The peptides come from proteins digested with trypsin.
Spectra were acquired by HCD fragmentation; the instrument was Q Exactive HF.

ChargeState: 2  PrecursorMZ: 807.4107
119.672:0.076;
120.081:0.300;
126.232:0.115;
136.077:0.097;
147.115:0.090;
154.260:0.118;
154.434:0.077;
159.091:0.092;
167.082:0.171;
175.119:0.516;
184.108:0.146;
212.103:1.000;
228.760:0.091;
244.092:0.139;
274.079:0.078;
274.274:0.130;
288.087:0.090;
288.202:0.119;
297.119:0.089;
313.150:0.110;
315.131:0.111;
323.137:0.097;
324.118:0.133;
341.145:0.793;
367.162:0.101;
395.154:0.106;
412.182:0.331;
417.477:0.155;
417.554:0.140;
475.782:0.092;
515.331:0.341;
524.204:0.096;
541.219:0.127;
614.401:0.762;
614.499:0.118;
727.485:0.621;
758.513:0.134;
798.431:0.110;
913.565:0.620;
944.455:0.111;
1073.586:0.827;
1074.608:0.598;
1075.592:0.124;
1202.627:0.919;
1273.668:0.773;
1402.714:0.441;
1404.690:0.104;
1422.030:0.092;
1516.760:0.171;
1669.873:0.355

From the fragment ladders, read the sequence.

Given a precursor m/z of 807.4107 and a charge of 2+, the neutral mass equals 1612.807 Da.

y ions: C-terminus first, starting mass water plus a proton (19.018):
y1 175.119: +156.101 = R
y2 288.202: +113.083 = L/I
y4 515.331: +227.129 = a gap that may be A + R, or L/I + N, or Q + V (this step gives no order)
y5 614.401: +99.070 = V
y6 727.485: +113.084 = L/I
y7 913.565: +186.080 = W
y8 1073.586: +160.021 = C(+57.02)
y9 1202.627: +129.041 = E
y10 1273.668: +71.041 = A
y11 1402.714: +129.046 = E
y12 1516.760: +114.046 = N
How far from the last y ion to MH+? 97.05 = P

b ladder (N-terminus first), start = proton (1.007):
b2 212.103: +211.096 = a gap that may be N + P (this step gives no order)
b3 341.145: +129.042 = E
b4 412.182: +71.037 = A
b5 541.219: +129.037 = E

Combined: PNEAEC[Carbamidomethyl]WLV{227.129}LR. These steps give only the mass of each gap. Each L may be isoleucine.

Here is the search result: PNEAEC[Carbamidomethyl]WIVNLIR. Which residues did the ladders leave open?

227.129: NL, 227.127 by calculation
The whole peptide comes to 1612.803 Da, against 1612.807 measured.

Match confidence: 99%
Labelled peaks:
175.119 y_1
288.202 y_2
515.331 y_4
614.401 y_5
727.485 y_6
913.565 y_7
1073.586 y_8
1202.627 y_9
1273.668 y_10
1402.714 y_11
1516.760 y_12
212.103 b_2
341.145 b_3
412.182 b_4
541.219 b_5
323.137 b_3-H2O
324.118 b_3-NH3
395.154 b_4-NH3
524.204 b_5-NH3
184.108 a_2
313.150 a_3
244.092 internal-NE
297.119 internal-NEA-H2O
315.131 internal-NEA
159.091 W immonium